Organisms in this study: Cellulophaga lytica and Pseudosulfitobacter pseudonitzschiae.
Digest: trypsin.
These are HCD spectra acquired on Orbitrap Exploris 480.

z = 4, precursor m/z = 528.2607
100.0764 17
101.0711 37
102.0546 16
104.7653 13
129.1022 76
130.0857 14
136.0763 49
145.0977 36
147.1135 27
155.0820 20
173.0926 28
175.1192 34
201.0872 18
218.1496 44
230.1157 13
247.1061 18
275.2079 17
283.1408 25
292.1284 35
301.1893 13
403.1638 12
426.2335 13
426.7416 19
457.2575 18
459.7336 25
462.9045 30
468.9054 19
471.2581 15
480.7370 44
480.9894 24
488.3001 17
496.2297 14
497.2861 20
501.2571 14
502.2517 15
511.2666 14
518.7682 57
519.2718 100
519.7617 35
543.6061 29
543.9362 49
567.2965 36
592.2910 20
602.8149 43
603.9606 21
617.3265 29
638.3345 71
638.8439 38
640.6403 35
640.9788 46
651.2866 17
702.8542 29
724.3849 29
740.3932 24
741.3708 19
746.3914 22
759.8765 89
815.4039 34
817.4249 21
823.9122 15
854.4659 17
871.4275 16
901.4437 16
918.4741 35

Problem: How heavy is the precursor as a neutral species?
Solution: 2109.014 Da, calculated as (m/z − 1.00728) × 4.

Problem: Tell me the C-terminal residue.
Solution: Arginine [R].

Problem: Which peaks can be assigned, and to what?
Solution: 175.1192 [y1+ +R], 488.3001 [y4+ +NAK], 617.3265 [y5+ +E], 746.3914 [y6+ +E], 817.4249 [y7+ +A], 918.4741 [y8+ +T], 459.7336 [y8++], 567.2965 [y10++ +SK], 602.8149 [y11++ +A], 638.3345 [y12++ +A], 702.8542 [y13++ +E], 468.9054 [y13+++], 759.8765 [y14++ +N], 823.9122 [y15++ +Q], 603.9606 [y16+++ +Y], 173.0926 [b2+ +AT], 471.2581 [y4-NH3+], 901.4437 [y8-NH3+], 815.4039 [y15-NH3++], 155.0820 [b2-H2O+], 283.1408 [b3-H2O+], 145.0977 [a2+], 101.0711 [Imm-Q], 102.0546 [Imm-E], 136.0763 [Imm-Y]

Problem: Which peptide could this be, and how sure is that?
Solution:
1. ATQYQNEAASKTAEENAKR | 0.99

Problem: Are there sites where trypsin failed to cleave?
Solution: Count: 2. Location: after K11 and K18.

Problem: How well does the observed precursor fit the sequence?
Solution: Theory gives m/z 528.2594; the error is then +2.4 ppm.